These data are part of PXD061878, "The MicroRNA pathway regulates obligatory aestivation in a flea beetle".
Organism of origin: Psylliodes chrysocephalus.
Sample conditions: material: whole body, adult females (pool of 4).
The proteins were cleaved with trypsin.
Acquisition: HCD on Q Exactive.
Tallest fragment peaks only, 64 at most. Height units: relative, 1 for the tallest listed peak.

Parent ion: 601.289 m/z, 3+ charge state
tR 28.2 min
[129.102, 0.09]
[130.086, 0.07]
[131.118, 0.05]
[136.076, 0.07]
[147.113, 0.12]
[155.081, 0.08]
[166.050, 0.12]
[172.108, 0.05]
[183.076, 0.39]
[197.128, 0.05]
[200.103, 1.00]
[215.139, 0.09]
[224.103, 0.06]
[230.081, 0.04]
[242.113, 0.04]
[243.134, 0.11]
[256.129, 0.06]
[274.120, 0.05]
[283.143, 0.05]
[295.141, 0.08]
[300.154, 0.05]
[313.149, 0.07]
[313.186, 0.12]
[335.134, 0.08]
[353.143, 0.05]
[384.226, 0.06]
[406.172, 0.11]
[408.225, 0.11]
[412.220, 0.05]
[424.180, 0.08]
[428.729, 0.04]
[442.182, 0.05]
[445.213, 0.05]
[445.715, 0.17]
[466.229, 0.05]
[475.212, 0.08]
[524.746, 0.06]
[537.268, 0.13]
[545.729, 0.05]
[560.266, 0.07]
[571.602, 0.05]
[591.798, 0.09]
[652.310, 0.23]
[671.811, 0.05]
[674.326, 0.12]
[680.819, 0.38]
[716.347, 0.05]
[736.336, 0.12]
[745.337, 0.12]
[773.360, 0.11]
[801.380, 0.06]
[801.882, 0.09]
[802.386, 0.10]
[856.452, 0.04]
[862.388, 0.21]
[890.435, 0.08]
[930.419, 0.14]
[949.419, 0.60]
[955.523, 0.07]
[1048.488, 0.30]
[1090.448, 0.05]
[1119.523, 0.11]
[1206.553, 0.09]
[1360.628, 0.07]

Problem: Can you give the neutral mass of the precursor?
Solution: Result 1800.845 Da; calc: (m/z − 1.00728) × 3.

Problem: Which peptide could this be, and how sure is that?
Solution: AQIEGPSAVSGMHEGGFK
Match confidence: very high, 99%
Close rivals: n/a

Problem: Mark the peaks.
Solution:
m/z 129.10: y1-H2O
m/z 130.09: y1-NH3
m/z 147.11: y1
m/z 155.08: int(GP)
m/z 172.11: a2
m/z 183.08: b2-NH3
m/z 200.10: b2
m/z 215.14: int(IE-CO)
m/z 224.10: int(GPS-H2O)
m/z 242.11: int(GPS)
m/z 243.13: int(IE)
m/z 256.13: int(PSA)
m/z 300.15: int(IEG)
m/z 313.15: int(GPSA)
m/z 313.19: b3
m/z 408.23: y4
m/z 475.21: y9^2+
m/z 524.75: y10^2+
m/z 537.27: y5
m/z 560.27: y11^2+
m/z 652.31: y13^2+
m/z 671.81: y14-H2O^2+
m/z 674.33: y6
m/z 680.82: y14^2+
m/z 736.34: y15-H2O^2+
m/z 745.34: y15^2+
m/z 801.88: y16^2+
m/z 802.39: y16^2+ isotope
m/z 862.39: y8
m/z 949.42: y9
m/z 1048.49: y10
m/z 1119.52: y11
m/z 1206.55: y12
m/z 1360.63: y14